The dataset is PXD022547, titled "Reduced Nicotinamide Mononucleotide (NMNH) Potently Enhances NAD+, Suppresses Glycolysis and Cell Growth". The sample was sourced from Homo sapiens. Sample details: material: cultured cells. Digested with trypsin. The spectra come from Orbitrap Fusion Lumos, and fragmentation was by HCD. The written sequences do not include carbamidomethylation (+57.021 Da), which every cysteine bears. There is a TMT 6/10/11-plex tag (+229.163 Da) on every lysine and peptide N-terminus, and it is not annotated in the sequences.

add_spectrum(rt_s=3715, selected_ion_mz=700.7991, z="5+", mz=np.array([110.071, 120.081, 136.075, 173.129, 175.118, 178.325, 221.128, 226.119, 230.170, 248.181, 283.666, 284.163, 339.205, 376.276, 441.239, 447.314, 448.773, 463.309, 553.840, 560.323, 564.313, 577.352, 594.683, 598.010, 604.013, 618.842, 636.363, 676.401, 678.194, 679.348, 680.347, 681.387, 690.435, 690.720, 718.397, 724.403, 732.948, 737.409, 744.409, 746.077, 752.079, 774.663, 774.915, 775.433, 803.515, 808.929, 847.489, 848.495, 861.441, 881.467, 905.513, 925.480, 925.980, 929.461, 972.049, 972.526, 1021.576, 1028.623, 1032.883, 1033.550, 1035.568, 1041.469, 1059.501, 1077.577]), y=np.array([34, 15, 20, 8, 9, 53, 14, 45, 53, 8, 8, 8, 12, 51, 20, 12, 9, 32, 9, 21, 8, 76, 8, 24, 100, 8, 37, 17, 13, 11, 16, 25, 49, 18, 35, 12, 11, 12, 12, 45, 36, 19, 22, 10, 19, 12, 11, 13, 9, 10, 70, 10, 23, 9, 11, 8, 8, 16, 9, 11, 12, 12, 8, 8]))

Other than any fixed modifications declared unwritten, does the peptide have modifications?
No modifications to list.

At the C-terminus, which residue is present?
That is lysine (K).

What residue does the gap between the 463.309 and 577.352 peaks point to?
Peak-to-peak difference 114.043; matches asparagine (N), residue mass 114.043.

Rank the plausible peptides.
IAESNHIKLSGSNPYTTVTPQIINSK (confident, 99%)

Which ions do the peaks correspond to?
604.013 -> b13 3+, 577.352 -> y3, 905.513 -> b13 2+, 230.170 -> intact tag, 376.276 -> y1, 690.435 -> y4, 226.119 -> PQ internal, 636.363 -> b14 3+, 110.071 -> immonium H, 463.309 -> y2, 560.323 -> y3-NH3, 441.239 -> b6 2+, 136.075 -> immonium Y, 803.515 -> y5, 690.720 -> b15 3+, 676.401 -> b8 2+, 1028.623 -> y7, 848.495 -> b12 2+, 1035.568 -> b15 2+, 339.205 -> PQI internal, 744.409 -> b5, 724.403 -> b16 3+, 732.948 -> b9 2+, 881.467 -> b6, 1077.577 -> b16-NH3 2+

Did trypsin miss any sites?
The sequence shows 1: after K8.

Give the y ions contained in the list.
y1, y2, y3, y4, y5 and y7.

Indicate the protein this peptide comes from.
Alpha-actinin-4 (ACTN4, O43707), residues 597 to 622.

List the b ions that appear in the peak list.
b5, b6, b8, b9, b12, b13, b14, b15 and b16.